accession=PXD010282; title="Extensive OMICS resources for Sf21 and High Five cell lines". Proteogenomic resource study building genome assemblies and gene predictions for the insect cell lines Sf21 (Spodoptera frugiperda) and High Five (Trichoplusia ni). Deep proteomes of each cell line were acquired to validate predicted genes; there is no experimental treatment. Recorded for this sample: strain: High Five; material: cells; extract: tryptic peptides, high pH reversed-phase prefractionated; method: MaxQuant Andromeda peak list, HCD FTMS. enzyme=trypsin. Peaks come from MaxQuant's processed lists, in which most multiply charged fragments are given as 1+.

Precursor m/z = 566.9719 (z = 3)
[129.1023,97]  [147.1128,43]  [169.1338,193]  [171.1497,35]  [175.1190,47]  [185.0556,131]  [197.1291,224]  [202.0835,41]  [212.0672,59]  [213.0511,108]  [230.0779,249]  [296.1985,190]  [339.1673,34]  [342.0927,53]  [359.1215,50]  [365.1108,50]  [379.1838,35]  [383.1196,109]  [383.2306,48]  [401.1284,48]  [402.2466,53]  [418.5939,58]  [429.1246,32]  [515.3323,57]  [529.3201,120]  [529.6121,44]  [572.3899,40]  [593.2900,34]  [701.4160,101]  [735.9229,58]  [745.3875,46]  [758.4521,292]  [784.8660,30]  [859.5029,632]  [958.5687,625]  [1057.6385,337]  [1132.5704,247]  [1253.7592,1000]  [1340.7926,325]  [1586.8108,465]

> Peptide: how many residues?
It has 16 residues.

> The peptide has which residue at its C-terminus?
That is lysine (K).

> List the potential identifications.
{"DNESPVVVTGEVRGLK": "99%"}

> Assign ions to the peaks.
[(147.11, "y_1+ +K"), (572.39, "y_5+"), (758.45, "y_7+ +GE"), (859.50, "y_8+ +T"), (958.57, "y_9+ +V"), (1057.64, "y_10+ +V"), (529.32, "y_10++"), (1253.76, "y_12+ +PV"), (1340.79, "y_13+ +S"), (230.08, "b_2+ +DN"), (359.12, "b_3+ +E"), (129.10, "y_1-H2O+"), (212.07, "b_2-H2O+"), (213.05, "b_2-NH3+"), (342.09, "b_3-NH3+"), (429.12, "b_4-NH3+"), (202.08, "a_2+"), (169.13, "int(PV-CO)"), (197.13, "int(PV)"), (296.20, "int(PVV)"), (383.23, "int(SPVV)")]